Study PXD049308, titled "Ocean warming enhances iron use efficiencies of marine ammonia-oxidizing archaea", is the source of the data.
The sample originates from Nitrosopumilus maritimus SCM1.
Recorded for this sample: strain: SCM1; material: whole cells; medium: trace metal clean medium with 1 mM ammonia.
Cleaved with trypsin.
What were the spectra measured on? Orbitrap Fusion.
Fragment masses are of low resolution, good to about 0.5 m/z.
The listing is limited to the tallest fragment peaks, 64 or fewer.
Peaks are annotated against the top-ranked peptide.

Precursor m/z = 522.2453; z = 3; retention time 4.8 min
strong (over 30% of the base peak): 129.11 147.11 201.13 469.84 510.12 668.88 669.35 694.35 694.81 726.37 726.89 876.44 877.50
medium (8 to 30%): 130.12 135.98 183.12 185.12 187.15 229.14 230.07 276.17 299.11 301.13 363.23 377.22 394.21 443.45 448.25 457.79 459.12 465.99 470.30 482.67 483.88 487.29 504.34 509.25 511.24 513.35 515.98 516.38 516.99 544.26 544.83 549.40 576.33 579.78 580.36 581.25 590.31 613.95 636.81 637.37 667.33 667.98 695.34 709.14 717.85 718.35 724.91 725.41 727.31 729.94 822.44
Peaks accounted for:
| m/z | ion |
|---|---|
| 147.11 | y1 +K |
| 276.17 | y2 +E |
| 377.22 | y3 +T |
| 448.25 | y4 +A |
| 549.40 | y5 +T |
| 876.44 | y8 +PDD |
| 576.33 | y10++ +M(ox)K |
| 668.88 | y12++ +NA |
| 726.37 | y13++ +D |
| 229.14 | b2 +ID |
| 129.11 | y1-H2O |
| 544.26 | b5-NH3 |
| 201.13 | a2 |
| 516.38 | p-H2O+++ |
| 877.50 | y8 isotope |
Putative IDs:
1) IDNAM(ox)KPDDTATEK, secure
PTMs: oxidation on M5; Formula: C63H105N17O27S; Error: +3.5 ppm; Share of listed intensity explained: 33%; Bonds covered: 9 of 13; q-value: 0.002; Source protein: Alkyl hydroperoxide reductase/ Thiol specific antioxidant/ Mal allergen (Nmar_1496, A9A4T8); Taxon: Nitrosopumilus maritimus